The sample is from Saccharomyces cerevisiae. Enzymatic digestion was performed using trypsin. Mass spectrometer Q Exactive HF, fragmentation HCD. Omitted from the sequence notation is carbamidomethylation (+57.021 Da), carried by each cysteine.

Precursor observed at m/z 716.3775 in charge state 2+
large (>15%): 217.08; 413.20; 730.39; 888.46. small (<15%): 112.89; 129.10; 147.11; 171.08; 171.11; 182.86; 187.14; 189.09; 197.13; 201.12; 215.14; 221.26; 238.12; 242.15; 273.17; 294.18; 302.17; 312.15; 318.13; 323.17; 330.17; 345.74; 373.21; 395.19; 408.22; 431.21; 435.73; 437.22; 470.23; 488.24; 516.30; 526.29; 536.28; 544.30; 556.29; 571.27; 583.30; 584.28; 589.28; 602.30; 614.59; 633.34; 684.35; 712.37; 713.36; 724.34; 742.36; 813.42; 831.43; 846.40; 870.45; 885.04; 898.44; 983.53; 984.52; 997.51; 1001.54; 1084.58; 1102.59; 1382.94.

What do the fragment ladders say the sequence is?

The precursor ion (m/z 716.3775, charge 2+) has a neutral mass of 1430.740 Da.

y ladder, read from the C-terminal end, beginning with water plus a proton (19.018):
y1 147.11: +128.09 = K
y2 294.18: +147.07 = F
y3 408.22: +114.04 = N
y4 536.28: +128.06 = Q
y5 633.34: +97.06 = P
y6 730.39: +97.05 = P
y7 831.43: +101.04 = T
y8 888.46: +57.03 = G
y9 1001.54: +113.08 = L/I
y10 1102.59: +101.05 = T
What remains between the final y ion and the whole peptide (MH+)? 329.16 = residues not identified by this step

b-ion series, N-terminus onward, starting at 1.007 (a proton):
b2 217.08: +216.07 = possibly D + T, or E + S
b3 330.17: +113.09 = L/I
b4 431.21: +101.04 = T
b5 544.30: +113.09 = L/I

What the steps support is {216.07}LTLGTPPQNFK; they leave the rest open. Each L may be isoleucine.

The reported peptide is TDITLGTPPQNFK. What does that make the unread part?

216.07 = TD (calculated 216.075)
Peptide mass: 1430.741 Da (calculated).

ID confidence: 0.99
Explained peaks:
- y1-H2O+, 129.10
- y1+, 147.11
- internal LG, 171.11
- internal IT-CO, 187.14
- a2+, 189.09
- internal IT-H2O, 197.13
- internal IT, 215.14
- b2+, 217.08
- y2+, 294.18
- a3+, 302.17
- b3-H2O+, 312.15
- internal PPQ, 323.17
- b3+, 330.17
- internal TLGT, 373.21
- y3+, 408.22
- b4-H2O+, 413.20
- b4+, 431.21
- y8-H2O++, 435.73
- internal PPQN, 437.22
- a5+, 516.30
- b5-H2O+, 526.29
- y4+, 536.28
- b5+, 544.30
- b6-H2O+, 583.30
- internal PPQNF, 584.28
- y5+, 633.34
- b7-H2O+, 684.35
- y6-NH3+, 713.36
- y6+, 730.39
- y7-H2O+, 813.42
- y7+, 831.43
- y8-H2O+, 870.45
- y8+, 888.46
- y9-H2O+, 983.53
- y9-NH3+, 984.52
- y9+, 1001.54
- y10-H2O+, 1084.58
- y10+, 1102.59